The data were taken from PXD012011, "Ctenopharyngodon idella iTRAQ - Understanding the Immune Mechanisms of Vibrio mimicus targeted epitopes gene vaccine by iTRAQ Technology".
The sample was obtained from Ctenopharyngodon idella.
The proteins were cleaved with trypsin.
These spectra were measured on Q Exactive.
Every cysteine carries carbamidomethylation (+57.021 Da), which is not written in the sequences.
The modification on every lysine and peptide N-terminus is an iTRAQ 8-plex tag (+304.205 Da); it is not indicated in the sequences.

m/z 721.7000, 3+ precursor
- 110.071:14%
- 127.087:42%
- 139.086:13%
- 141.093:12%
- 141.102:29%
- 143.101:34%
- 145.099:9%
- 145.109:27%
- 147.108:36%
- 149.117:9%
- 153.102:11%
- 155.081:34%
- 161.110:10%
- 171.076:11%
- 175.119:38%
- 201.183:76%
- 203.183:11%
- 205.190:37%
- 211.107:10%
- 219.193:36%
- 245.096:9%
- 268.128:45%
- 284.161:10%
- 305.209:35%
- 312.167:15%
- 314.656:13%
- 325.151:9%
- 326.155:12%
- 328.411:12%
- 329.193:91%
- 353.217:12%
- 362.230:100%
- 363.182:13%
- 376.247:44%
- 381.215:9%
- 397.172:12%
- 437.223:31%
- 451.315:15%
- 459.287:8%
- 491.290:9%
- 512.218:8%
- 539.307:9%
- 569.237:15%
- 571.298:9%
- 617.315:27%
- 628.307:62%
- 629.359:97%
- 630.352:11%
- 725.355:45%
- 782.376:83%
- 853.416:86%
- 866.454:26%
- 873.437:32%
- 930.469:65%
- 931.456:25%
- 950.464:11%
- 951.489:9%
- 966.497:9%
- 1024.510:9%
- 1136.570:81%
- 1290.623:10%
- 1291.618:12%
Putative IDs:
  GPP(ox)GPM(ox)GPP(ox)GLAGPP(ox)GEPGR - 45%
  GPP(ox)GP(ox)MGPP(ox)GLAGPP(ox)GEPGR - 25%
The fragments leave the site open.
Neutral mass: 2162.078 Da
Fragment ions for the first candidate:
- 110.071:14% <unassigned>
- 127.087:42% <int(GP-CO)>
- 139.086:13% <unassigned>
- 141.093:12% <unassigned>
- 141.102:29% <unassigned>
- 143.101:34% <unassigned>
- 145.099:9% <unassigned>
- 145.109:27% <unassigned>
- 147.108:36% <unassigned>
- 149.117:9% <unassigned>
- 153.102:11% <unassigned>
- 155.081:34% <int(GP)>
- 161.110:10% <unassigned>
- 171.076:11% <int(P(ox)G)>
- 175.119:38% <y1+>
- 201.183:76% <unassigned>
- 203.183:11% <unassigned>
- 205.190:37% <unassigned>
- 211.107:10% <int(PP(ox))>
- 219.193:36% <unassigned>
- 245.096:9% <int(PM(ox))>
- 268.128:45% <int(PP(ox)G)>
- 284.161:10% <int(P(ox)GL)>
- 305.209:35% <unassigned>
- 312.167:15% <y3-NH3+>
- 314.656:13% <y6++>
- 325.151:9% <int(GPP(ox)G)>
- 326.155:12% <unassigned>
- 328.411:12% <unassigned>
- 329.193:91% <y3+>
- 353.217:12% <unassigned>
- 362.230:100% <b1+>
- 363.182:13% <y7++>
- 376.247:44% <unassigned>
- 381.215:9% <int(PP(ox)GL)>
- 397.172:12% <int(PP(ox)GE)>
- 437.223:31% <unassigned>
- 451.315:15% <unassigned>
- 459.287:8% <b2+>
- 491.290:9% <unassigned>
- 512.218:8% <int(PP(ox)GPM(ox))>
- 539.307:9% <unassigned>
- 569.237:15% <int(PP(ox)GPM(ox)G)>
- 571.298:9% <unassigned>
- 617.315:27% <y13++>
- 628.307:62% <y6+>
- 629.359:97% <b4+>
- 630.352:11% <unassigned>
- 725.355:45% <y7+>
- 782.376:83% <y8+>
- 853.416:86% <y9+>
- 866.454:26% <unassigned>
- 873.437:32% <b6+>
- 930.469:65% <b7+>
- 931.456:25% <unassigned>
- 950.464:11% <unassigned>
- 951.489:9% <unassigned>
- 966.497:9% <y10+>
- 1024.510:9% <unassigned>
- 1136.570:81% <y12+>
- 1290.623:10% <y14+>
- 1291.618:12% <y14+ isotope>